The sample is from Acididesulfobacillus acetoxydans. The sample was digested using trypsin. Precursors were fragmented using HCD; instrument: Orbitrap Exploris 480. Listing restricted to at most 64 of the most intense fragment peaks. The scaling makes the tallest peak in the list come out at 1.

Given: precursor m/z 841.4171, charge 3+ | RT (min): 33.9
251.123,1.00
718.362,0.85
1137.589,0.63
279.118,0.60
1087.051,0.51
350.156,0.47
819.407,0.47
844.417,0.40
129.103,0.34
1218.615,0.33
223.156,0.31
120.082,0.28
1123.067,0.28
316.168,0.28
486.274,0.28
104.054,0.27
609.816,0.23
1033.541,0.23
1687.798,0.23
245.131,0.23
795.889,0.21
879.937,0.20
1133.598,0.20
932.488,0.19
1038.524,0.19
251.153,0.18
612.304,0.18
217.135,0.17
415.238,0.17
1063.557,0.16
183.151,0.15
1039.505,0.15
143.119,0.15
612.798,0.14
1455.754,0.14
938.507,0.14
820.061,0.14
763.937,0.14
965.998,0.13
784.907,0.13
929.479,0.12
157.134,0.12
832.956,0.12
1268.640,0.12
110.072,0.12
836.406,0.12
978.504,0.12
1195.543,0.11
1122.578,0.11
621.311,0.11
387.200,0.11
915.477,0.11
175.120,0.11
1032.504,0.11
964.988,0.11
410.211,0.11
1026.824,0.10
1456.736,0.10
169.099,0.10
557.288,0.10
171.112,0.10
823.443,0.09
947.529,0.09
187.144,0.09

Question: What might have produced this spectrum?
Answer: MFAPFAVAPHDASFTITPQNTMK [high, 99%]

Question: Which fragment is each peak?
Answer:
* 621.311 = y5
* 718.362 = y6
* 819.407 = y7
* 410.211 = y7 2+
* 1033.541 = y9
* 1687.798 = y15
* 844.417 = y15 2+
* 879.937 = y16 2+
* 929.479 = y17 2+
* 964.988 = y18 2+
* 1038.524 = y19 2+
* 1087.051 = y20 2+
* 1122.578 = y21 2+
* 279.118 = b2
* 350.156 = b3
* 932.488 = b9
* 795.889 = b15 2+
* 1123.067 = b21 2+
* 129.103 = y1-H2O
* 915.477 = y8-NH3
* 251.123 = a2
* 143.119 = int AV-CO
* 169.099 = int AP
* 171.112 = int AV
* 217.135 = int PF-CO
* 245.131 = int PF
* 316.168 = int FAP
* 415.238 = int PFAV
* 486.274 = int PFAVA
* 104.054 = imm. M
* 110.072 = imm. H
* 120.082 = imm. F

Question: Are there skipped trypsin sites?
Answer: No, none.